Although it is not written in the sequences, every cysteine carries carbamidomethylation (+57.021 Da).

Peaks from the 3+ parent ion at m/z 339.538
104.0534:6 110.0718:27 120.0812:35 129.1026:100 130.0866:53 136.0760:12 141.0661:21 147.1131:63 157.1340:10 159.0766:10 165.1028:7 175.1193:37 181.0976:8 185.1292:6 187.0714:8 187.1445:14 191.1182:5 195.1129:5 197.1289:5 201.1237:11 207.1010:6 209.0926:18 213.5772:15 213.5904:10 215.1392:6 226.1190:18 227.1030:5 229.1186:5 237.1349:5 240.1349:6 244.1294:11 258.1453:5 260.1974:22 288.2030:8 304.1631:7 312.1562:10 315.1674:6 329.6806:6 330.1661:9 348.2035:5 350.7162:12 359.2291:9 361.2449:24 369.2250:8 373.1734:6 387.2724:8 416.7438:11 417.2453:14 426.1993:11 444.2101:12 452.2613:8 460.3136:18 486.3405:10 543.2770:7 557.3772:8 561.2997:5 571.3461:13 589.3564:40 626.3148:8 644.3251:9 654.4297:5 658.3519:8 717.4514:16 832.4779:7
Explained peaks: 147.1131 = y1 +K, 260.1974 = y2 +I, 361.2449 = y3 +T, 460.3136 = y4 +V, 589.3564 = y5 +E, 717.4514 = y6 +K, 359.2291 = y6++, 832.4779 = y7 +D, 416.7438 = y7++, 452.2613 = y8++ +A, 185.1292 = b2 +IA, 129.1026 = y1-H2O, 130.0866 = y1-NH3, 571.3461 = y5-H2O, 350.7162 = y6-NH3++, 157.1340 = a2, 312.1562 = internal-EVT-H2O, 315.1674 = internal-ADK, 330.1661 = internal-EVT, 373.1734 = internal-DKE, 444.2101 = internal-ADKE
Interpretation: IADKEVTIK
Reliability: secure
Calculated mass: 1015.5914 Da; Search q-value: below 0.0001; Organism: Homo sapiens; Residues whose order the peaks leave open: none

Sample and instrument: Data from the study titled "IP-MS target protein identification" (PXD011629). The enzyme used for digestion was trypsin. Fragmentation by HCD.